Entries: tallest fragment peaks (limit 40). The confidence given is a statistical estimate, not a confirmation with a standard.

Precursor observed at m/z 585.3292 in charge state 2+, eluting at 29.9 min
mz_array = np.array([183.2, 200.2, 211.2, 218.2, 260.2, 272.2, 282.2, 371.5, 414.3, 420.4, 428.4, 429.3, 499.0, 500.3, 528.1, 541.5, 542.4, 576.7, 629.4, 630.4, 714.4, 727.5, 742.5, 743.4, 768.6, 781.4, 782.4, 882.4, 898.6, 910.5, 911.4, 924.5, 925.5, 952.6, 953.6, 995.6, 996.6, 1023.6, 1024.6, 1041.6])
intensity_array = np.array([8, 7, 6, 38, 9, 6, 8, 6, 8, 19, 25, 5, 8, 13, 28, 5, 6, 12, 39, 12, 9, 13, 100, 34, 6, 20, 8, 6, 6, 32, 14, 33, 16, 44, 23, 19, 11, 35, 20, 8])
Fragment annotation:
b6 742.5
b8 952.6
b5 629.4
y2 218.2
b9 1023.6
b6 iso1 743.4
y9²⁺ 528.1
y4 428.4
b8 iso1 953.6
b9 iso1 1024.6
b7²⁺ 420.4
a9 995.6
b4 500.3
p-H2O²⁺ 576.7
b5 iso1 630.4
a6 714.4
y2-H2O 200.2
y7-NH3 768.6
y8 898.6
b2 272.2
y4 iso1 429.3
y5 541.5
Peptide call: DRIDEIPIAK, 0.99
Mods: none | Molecular formula: C51H88N14O17 | Monoisotopic mass: 1168.6452 Da | Precursor error: -1.1 ppm | Cleavages seen: 8 of 9 | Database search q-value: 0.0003

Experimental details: Pooled cell aggregates bead-beaten, 30 kDa filter washed, FASP with DTT/iodoacetamide and trypsin; nanoLC C18 30 min gradient, Orbitrap Fusion Lumos positive ESI data-dependent acquisition, label-free. Experimental condition: organism: enrichment culture (Acetobacterium wieringae and Comamonas sp.); material: cells; medium: H2/bicarbonate minimal medium; treatment: isoprene; time: 10 days. Protein cleavage by trypsin. The instrument was Orbitrap Fusion Lumos, and the fragmentation method was HCD. Fragment tolerance: 0.5 m/z.